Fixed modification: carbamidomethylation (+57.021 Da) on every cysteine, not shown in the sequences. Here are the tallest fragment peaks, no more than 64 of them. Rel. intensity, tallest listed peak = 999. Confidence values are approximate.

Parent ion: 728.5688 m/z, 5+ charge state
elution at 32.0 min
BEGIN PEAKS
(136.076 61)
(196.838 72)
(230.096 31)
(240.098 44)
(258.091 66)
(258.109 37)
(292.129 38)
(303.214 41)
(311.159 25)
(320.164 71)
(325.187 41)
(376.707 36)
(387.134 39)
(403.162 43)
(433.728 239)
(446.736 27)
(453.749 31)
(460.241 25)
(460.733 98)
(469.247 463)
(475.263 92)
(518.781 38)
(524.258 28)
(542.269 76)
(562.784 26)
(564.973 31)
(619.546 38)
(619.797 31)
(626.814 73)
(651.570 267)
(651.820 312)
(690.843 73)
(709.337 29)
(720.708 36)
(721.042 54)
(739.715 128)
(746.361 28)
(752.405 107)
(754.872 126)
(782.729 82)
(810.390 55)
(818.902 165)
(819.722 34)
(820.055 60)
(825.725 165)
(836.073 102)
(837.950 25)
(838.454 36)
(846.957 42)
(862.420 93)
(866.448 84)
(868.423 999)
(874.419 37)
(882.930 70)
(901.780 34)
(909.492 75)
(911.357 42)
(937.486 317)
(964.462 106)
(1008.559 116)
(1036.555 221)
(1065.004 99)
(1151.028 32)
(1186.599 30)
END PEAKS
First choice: RPGGSSPLNAVPCEGPPGSEPPRRPPPAPHDGDRK 90%
Formula: C154H244N52O49S | Theoretical neutral mass: 3637.7920 Da | Share of listed intensity explained: 63% | Backbone bonds with an ion: 14 of 34 | Source protein: Protein PRRC2A (PRRC2A, P48634) | Position in protein: 1686-1720
Peaks accounted for: 230.096 internal-PC-CO, 258.091 internal-PC, 303.214 y2, 311.159 b7-H2O++, 320.164 b7++, 325.187 internal-PLN, 376.707 b8++, 387.134 internal-PCE, 433.728 b9++, 460.241 b10-H2O++, 460.733 b10-NH3++, 469.247 b10++, 475.263 y4, 518.781 b11++, 524.258 b6-H2O, 542.269 b6, 564.973 y15+++, 709.337 y6-H2O, 720.708 y20+++, 721.042 y20+++ isotope, 739.715 y21+++, 752.405 b8, 782.729 y22+++, 836.073 y23+++, 837.950 y15-H2O++, 838.454 a9, 846.957 y15++, 866.448 b9, 868.423 y24+++, 909.492 a10, 937.486 b10, 1008.559 a11, 1036.555 b11, 1186.599 y11

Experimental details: Species: Homo sapiens. The sample: strain: HEK293; material: cells; fraction: 09. Cleaved with trypsin. Fragmentation | HCD.